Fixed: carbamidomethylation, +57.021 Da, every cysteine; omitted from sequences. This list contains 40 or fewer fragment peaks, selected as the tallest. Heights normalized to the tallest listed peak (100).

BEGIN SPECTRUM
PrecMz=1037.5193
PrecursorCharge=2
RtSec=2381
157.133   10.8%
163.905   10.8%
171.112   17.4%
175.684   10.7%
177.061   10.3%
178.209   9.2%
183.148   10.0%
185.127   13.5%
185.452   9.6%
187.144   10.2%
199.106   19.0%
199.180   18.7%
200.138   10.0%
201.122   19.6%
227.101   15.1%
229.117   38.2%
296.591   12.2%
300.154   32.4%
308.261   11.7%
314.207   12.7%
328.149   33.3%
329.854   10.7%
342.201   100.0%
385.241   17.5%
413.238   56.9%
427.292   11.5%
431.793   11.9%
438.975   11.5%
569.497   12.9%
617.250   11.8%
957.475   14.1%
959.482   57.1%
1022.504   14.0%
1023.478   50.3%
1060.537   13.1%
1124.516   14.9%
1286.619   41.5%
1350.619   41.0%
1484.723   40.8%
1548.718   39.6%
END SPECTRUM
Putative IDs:
  IDILAPTPETPSMTM[+15.9949]ALEK, 50%
  IDILAPTPETPSM[+15.9949]TMALEK, 35%
The peaks do not settle the modification site.
Measured neutral mass: 2073.024 Da
Peak assignments, assuming the first: 201.122 a2, 229.117 b2, 314.207 a3, 328.149 int(TPE), 342.201 b3, 413.238 int(DILA), 959.482 y9-64, 1023.478 y9, 1124.516 y10, 1286.619 y12-64, 1350.619 y12, 1484.723 y14-64, 1548.718 y14

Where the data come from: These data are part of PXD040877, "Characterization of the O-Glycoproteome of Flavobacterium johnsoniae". Source organism: Flavobacterium johnsoniae UW101. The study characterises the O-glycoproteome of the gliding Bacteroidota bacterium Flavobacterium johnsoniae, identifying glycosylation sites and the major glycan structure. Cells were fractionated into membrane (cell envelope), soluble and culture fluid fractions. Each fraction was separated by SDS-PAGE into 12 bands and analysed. The sample: strain: UW101; material: soluble fraction; extract: SDS-PAGE gel bands, trypsin digest. Digestion: trypsin. For these measurements the instrument was Orbitrap Fusion Lumos.